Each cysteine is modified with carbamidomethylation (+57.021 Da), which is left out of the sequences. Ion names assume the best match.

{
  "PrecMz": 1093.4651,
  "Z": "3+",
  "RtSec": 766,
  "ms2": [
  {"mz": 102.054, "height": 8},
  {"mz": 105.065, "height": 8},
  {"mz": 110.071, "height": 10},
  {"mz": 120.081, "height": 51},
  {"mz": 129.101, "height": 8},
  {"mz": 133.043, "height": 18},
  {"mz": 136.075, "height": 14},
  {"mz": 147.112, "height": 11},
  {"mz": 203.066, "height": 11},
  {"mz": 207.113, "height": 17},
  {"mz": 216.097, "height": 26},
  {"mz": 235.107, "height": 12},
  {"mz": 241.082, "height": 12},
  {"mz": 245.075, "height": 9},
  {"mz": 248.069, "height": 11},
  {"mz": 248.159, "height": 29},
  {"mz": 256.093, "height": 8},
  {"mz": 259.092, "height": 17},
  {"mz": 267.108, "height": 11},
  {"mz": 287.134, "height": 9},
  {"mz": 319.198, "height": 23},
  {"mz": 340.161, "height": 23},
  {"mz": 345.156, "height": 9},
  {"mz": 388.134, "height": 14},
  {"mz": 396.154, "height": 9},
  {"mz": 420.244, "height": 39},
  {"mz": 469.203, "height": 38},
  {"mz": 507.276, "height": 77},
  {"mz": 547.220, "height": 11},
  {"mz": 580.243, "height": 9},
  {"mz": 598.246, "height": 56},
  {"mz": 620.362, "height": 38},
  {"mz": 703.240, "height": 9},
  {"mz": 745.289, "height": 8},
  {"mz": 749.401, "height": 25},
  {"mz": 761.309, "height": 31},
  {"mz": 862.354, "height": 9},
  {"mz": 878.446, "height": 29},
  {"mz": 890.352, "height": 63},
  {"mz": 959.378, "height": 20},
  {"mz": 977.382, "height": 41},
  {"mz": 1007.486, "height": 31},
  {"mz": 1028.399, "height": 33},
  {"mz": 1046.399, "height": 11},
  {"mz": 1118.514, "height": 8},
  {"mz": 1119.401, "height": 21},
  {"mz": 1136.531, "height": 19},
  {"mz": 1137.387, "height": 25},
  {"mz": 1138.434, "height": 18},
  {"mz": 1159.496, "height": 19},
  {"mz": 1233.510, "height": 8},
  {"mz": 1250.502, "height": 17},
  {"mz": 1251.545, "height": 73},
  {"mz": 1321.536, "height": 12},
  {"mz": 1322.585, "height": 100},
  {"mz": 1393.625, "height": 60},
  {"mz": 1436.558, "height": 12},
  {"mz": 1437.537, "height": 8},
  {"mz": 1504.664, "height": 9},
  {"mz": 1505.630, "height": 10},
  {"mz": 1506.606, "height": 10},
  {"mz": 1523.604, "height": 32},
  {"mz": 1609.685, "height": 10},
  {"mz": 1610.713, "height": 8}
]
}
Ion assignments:
1322.585 → y12
507.276 → y5
1251.545 → y11
890.352 → b7
1393.625 → y13
598.246 → b5
120.081 → imm(F)
977.382 → b8
420.244 → y4
469.203 → b4
620.362 → y6
1523.604 → b13
761.309 → b6
1007.486 → y9
248.159 → y2
878.446 → y8
216.097 → int. SQ
749.401 → y7
340.161 → b3
319.198 → y3
1119.401 → b9-H2O
959.378 → b8-H2O
1136.531 → y10
133.043 → imm(C(cam))
259.092 → int. EE
1250.502 → b10
136.075 → imm(Y)
388.134 → int. EEE
241.082 → int. EE-H2O
235.107 → b4^2
1321.536 → b11
1436.558 → b12
203.066 → int. DS
267.108 → int. HE
248.069 → int. SC
147.112 → y1
110.071 → imm(H)
580.243 → b5-H2O
396.154 → int. HEE
287.134 → int. SQA
1504.664 → y14-NH3
245.075 → int. DE
862.354 → a7
345.156 → int. CLA
129.101 → y1-H2O
1118.514 → y10-H2O
102.054 → imm(E)
Candidate peptides:
1. TTHEEYESCLADSFSQAADEEEELSTATK [very high]
Molecular formula: C135H204N34O59S | Error: +0.2 ppm | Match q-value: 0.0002 | Neutral mass: 3277.373 Da | Residues whose order the peaks leave open: T1-H3, C9-L10, F14-Q16

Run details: Cell line proteomes, deep-scale with peptide fractionation; LC-MS/MS on an Orbitrap Fusion Lumos; reanalysed with MaxQuant. Proteolysis: trypsin. The instrument used was Orbitrap Fusion Lumos.